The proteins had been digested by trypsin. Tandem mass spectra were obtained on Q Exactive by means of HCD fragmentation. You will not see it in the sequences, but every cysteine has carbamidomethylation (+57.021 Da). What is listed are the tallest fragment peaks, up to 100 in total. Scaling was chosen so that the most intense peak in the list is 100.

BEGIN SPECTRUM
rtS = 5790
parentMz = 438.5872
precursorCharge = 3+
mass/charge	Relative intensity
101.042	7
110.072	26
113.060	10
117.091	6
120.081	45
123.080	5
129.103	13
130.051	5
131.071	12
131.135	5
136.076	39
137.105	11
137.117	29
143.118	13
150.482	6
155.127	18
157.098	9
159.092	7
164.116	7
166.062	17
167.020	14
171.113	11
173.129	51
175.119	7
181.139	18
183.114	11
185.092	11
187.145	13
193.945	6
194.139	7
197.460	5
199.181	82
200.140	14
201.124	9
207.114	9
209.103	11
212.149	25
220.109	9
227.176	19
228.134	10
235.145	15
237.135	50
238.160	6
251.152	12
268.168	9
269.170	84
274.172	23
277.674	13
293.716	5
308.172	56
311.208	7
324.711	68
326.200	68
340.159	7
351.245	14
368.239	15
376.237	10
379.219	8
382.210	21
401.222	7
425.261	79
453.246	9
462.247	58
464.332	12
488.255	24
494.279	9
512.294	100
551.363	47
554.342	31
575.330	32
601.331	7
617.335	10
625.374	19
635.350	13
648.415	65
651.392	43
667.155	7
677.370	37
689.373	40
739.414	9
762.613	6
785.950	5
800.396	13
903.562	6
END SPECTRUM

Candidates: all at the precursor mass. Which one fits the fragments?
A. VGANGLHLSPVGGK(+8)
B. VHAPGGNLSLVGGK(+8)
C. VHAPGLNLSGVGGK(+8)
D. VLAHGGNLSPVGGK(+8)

C fits best.

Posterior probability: 99%
Interpreted peaks: Imm-H = 110.07 | y1-H2O = 137.12 | y1 = 155.13 | y2-H2O = 194.14 | y2 = 212.15 | b2 = 237.14 | y3 = 269.17 | b3 = 308.17 | y4 = 368.24 | internal PGLN = 382.21 | y5 = 425.26 | b5 = 462.25 | y6-H2O = 494.28 | y6 = 512.29 | b6 = 575.33 | y7 = 625.37 | b7 = 689.37 | y8 = 739.41